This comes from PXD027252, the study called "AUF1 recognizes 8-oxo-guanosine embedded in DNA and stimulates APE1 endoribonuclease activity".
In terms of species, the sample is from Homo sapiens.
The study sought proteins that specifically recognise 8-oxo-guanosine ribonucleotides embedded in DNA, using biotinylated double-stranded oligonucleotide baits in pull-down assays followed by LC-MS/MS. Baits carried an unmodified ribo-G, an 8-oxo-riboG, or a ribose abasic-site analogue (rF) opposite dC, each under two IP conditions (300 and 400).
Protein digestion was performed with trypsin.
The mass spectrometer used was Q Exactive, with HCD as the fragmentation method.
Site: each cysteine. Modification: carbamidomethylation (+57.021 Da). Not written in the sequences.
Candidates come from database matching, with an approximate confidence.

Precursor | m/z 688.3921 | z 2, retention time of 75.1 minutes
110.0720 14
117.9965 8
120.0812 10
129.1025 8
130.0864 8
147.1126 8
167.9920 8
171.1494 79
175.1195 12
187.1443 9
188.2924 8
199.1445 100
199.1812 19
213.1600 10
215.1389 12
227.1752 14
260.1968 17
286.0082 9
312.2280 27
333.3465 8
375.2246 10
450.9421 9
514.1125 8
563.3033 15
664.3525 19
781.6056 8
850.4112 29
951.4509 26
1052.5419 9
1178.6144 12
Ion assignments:
ion	m/z
y1	147.1126
y2	260.1968
y3	375.2246
y5	563.3033
y6	664.3525
y8	850.4112
y9	951.4509
b2	199.1445
b3	312.2280
y1-H2O	129.1025
y1-NH3	130.0864
a2	171.1494
internal-LT-CO	187.1443
internal-LL-CO	199.1812
internal-VL	213.1600
internal-LT	215.1389
internal-LL	227.1752
ID: VVLLTGETSTDLK (confidence 0.99)
PTMs: none
Formula: C60H106N14O22
Backbone bonds with an ion: 9 of 12
Protein: U5 small nuclear ribonucleoprotein 200 kDa helicase (SNRNP200, O75643)
Organism: Homo sapiens
Precursor neutral mass: 1374.770 Da
Order not fixed by the main ion series: G6-E7, S9-T10